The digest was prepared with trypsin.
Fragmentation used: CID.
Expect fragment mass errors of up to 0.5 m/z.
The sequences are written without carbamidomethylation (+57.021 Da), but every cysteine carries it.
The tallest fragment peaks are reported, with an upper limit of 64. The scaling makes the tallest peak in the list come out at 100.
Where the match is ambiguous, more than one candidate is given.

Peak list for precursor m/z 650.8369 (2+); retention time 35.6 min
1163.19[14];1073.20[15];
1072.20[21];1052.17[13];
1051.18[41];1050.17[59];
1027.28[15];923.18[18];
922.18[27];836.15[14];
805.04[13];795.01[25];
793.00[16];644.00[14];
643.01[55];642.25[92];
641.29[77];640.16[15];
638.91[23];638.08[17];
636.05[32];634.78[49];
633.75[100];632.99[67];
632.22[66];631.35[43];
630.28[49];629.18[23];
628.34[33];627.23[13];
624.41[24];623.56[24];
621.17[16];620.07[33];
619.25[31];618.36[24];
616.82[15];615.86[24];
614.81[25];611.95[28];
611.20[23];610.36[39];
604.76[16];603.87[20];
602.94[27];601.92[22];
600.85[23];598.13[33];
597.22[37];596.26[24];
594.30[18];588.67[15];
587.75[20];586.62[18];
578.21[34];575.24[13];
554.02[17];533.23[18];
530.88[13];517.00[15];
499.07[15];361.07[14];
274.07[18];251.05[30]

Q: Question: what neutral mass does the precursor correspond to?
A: The neutral mass is 1299.659 Da, from (m/z − 1.00728) × 2.

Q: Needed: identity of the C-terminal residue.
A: The residue is arginine (R).

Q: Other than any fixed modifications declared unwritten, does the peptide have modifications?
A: No modifications to list.

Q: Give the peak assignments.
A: 251.05 b2, 274.07 y2, 361.07 b3-H2O, 499.07 y4-H2O, 517.00 y4, 630.28 y5, 922.18 y7, 923.18 y7 iso1, 1027.28 b8, 1050.17 y8, 1051.18 y8 iso1

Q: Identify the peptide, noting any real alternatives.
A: HLQEYLNEVR
Estimated confidence: 99%

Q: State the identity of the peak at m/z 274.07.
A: m/z 274.07 is due to y2, that is, the last 2 residues (VR), charge 1+.

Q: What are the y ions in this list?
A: y2, y4, y5, y7 and y8.